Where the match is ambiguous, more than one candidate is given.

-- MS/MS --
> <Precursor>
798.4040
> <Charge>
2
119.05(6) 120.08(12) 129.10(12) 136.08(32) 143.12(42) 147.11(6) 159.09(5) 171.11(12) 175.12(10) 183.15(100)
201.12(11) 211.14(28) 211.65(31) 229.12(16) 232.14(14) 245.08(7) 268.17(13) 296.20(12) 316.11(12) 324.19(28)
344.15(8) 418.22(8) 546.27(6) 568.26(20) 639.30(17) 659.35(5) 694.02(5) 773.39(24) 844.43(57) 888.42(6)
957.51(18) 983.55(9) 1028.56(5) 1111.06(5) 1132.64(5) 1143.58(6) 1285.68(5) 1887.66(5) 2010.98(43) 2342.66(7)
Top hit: [-17.0265]-QLVEDAIANLENGAR
ID confidence: almost certain
Competing matches: n/a
Modifications: cyclisation to pyroglutamate on the N-terminus | Calculated monoisotopic mass: 1594.7951 Da | Precursor mass error: -1.0 ppm | Intensity explained: 34% | Bonds covered: 9 of 14 | Organism: Bacillus subtilis | Residues whose order the peaks leave open: Q1-V3, E11-A14
Annotated peaks:
- y1, 175.12
- a3, 296.20
- internal-EDA, 316.11
- b3, 324.19
- internal-VED, 344.15
- y5, 546.27
- b5, 568.26
- b6, 639.30
- y6, 659.35
- y7, 773.39
- y8, 844.43
- y9, 957.51
- y10, 1028.56
- y11, 1143.58

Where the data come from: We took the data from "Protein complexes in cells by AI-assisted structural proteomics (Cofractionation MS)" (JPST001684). The analysed material came from Bacillus subtilis subsp. subtilis str. 168. Sample details: strain: 168. Enzymatic digestion was performed using trypsin. Which instrument? Q Exactive.